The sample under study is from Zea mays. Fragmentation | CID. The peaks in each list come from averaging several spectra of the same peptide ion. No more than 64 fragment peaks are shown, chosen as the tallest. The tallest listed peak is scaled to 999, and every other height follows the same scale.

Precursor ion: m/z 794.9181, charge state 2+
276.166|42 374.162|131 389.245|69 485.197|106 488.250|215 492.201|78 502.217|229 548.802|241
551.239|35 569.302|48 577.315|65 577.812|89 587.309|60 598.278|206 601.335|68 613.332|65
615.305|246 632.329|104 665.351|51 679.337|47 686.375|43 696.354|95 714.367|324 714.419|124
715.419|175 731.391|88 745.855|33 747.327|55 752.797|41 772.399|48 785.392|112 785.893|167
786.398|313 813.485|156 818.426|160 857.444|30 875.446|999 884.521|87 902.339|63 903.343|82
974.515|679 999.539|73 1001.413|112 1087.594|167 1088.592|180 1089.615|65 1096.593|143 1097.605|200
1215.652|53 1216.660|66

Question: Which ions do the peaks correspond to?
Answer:
875.446,y8
974.515,y9
714.367,b7
786.398,p-17^2
615.305,b6
502.217,b5
598.278,b6-17
1088.592,y10 isotope
1087.594,y10
818.426,y7
374.162,b4
485.197,b5-17
632.329,y5
696.354,b7-18
731.391,y6
389.245,y3
1216.660,y11 isotope
587.309,a6
1215.652,y11
665.351,y12^2
686.375,a7
276.166,y2
857.444,y8-18

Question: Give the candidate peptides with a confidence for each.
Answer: TSANQLVGSVNELTR [99%]

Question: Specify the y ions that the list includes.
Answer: y2, y3, y5, y6, y7, y8, y9, y10, y11 and y12.